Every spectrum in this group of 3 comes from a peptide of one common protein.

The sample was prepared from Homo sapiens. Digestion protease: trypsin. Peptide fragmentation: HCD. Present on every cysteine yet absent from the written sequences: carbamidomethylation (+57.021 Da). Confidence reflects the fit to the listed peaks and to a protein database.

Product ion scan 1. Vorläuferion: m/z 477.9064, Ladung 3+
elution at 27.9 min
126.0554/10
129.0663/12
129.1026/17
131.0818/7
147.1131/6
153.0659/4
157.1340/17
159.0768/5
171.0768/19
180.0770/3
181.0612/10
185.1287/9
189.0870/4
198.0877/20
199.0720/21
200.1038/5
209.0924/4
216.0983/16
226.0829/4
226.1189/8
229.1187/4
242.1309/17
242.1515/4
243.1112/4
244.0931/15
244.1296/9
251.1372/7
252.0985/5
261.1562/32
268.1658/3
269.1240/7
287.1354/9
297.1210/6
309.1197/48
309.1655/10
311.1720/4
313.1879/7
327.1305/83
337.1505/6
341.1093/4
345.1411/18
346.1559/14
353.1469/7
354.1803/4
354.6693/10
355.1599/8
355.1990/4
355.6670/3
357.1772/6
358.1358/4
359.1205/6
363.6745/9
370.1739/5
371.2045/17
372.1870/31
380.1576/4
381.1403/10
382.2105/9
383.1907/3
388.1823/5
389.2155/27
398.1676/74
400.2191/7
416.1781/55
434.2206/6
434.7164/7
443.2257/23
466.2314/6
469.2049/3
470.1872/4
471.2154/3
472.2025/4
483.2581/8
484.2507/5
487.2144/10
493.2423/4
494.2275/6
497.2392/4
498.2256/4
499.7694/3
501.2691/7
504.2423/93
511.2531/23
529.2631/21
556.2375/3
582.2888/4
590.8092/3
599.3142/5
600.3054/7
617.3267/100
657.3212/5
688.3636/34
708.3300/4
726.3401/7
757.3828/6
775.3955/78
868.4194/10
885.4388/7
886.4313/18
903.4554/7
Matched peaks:
  147.1131 y1
  261.1562 y2
  131.0818 y2 2+
  389.2155 y3
  504.2423 y4
  617.3267 y5
  309.1655 y5 2+
  688.3636 y6
  775.3955 y7
  903.4554 y8
  345.1411 b3
  416.1781 b4
  529.2631 b5
  657.3212 b6
  129.1026 y1-H2O
  244.1296 y2-NH3
  371.2045 y3-H2O
  372.1870 y3-NH3
  487.2144 y4-NH3
  599.3142 y5-H2O
  600.3054 y5-NH3
  757.3828 y7-H2O
  885.4388 y8-H2O
  886.4313 y8-NH3
  443.2257 y8-H2O 2+
  499.7694 y9-H2O 2+
  199.0720 b2-H2O
  327.1305 b3-H2O
  398.1676 b4-H2O
  511.2531 b5-H2O
  726.3401 b7-H2O
  189.0870 a2
  388.1823 a4
  501.2691 a5
  157.1340 internal AI-CO
  159.0768 internal SA
  185.1287 internal AI
  198.0877 internal SQ-H2O
  200.1038 internal QA
  216.0983 internal SQ
  229.1187 internal LD
  242.1515 internal IQ
  243.1112 internal QN
  244.0931 internal DQ
  269.1240 internal SQA-H2O
  287.1354 internal SQA
  313.1879 internal QAI
  357.1772 internal LDQ
  358.1358 internal DQN
  400.2191 internal SQAI
Best hit: ESQAIQSALDQNK, 99%

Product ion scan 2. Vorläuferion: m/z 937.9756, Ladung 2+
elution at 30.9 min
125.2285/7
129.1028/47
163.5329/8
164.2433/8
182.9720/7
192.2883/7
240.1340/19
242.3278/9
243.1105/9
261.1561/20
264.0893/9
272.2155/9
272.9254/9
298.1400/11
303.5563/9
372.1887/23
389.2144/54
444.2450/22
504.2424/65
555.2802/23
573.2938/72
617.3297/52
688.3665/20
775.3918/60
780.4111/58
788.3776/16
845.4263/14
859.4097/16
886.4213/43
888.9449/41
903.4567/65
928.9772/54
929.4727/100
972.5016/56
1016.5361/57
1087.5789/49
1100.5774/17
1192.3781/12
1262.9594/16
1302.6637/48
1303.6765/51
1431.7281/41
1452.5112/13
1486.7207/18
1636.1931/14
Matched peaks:
  261.1561 y2
  389.2144 y3
  504.2424 y4
  617.3297 y5
  688.3665 y6
  775.3918 y7
  903.4567 y8
  1016.5361 y9
  1087.5789 y10
  1302.6637 y12
  1431.7281 y13
  780.4111 y14 2+
  444.2450 b4
  573.2938 b5
  788.3776 b7
  859.4097 b8
  972.5016 b9
  1100.5774 b10
  1486.7207 b14
  129.1028 y1-H2O
  372.1887 y3-NH3
  886.4213 y8-NH3
  298.1400 b3-H2O
  555.2802 b5-H2O
  928.9772 parent-H2O 2+
  929.4727 parent-NH3 2+
  243.1105 internal QN
  1303.6765 y12 13C
Best hit: VSEKESQAIQSALDQNK, 99%

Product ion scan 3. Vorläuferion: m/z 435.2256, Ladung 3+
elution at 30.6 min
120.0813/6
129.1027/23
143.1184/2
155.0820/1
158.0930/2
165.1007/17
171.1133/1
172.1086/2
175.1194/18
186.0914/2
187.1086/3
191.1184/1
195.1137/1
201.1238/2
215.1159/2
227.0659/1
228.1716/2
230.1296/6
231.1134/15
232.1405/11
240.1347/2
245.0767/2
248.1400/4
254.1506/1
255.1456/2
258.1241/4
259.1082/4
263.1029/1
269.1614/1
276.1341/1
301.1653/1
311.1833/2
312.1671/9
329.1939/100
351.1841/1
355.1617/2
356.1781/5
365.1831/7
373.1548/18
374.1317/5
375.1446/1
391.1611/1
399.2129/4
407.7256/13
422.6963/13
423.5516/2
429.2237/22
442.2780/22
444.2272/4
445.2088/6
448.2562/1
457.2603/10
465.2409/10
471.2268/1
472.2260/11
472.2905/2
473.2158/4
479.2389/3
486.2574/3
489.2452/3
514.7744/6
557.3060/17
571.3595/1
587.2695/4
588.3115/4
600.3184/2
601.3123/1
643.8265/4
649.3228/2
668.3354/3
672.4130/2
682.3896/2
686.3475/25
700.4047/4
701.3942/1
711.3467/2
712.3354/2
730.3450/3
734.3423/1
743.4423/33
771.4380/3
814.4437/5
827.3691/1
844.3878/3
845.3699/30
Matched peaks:
  175.1194 y1
  232.1405 y2
  329.1939 y3
  165.1007 y3 2+
  442.2780 y4
  557.3060 y5
  686.3475 y6
  814.4437 y7
  407.7256 y7 2+
  457.2603 y8 2+
  514.7744 y9 2+
  588.3115 y10 2+
  276.1341 b2
  391.1611 b3
  158.0930 y1-NH3
  215.1159 y2-NH3
  311.1833 y3-H2O
  312.1671 y3-NH3
  668.3354 y6-H2O
  399.2129 y7-NH3 2+
  448.2562 y8-H2O 2+
  258.1241 b2-H2O
  259.1082 b2-NH3
  373.1548 b3-H2O
  374.1317 b3-NH3
  600.3184 b5-H2O
  730.3450 b6-NH3
  365.1831 b6-H2O 2+
  844.3878 b7-H2O
  845.3699 b7-NH3
  422.6963 b7-H2O 2+
  479.2389 b8-H2O 2+
  248.1400 a2
  429.2237 parent-H2O 3+
  155.0820 internal PG
  227.0659 internal ED-H2O
  228.1716 internal VK
  245.0767 internal ED
  263.1029 internal FD
  486.2574 internal KEDI
  120.0813 Imm-F
Best hit: QFDVKEDIPGR, 99%

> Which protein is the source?
Mast cell carboxypeptidase A (CPA3, P15088).

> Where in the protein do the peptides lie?
VSEKESQAIQSALDQNK (70-86), ESQAIQSALDQNK (74-86), QFDVKEDIPGR (103-113).

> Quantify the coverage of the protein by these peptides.
7% (28 of 417 residues).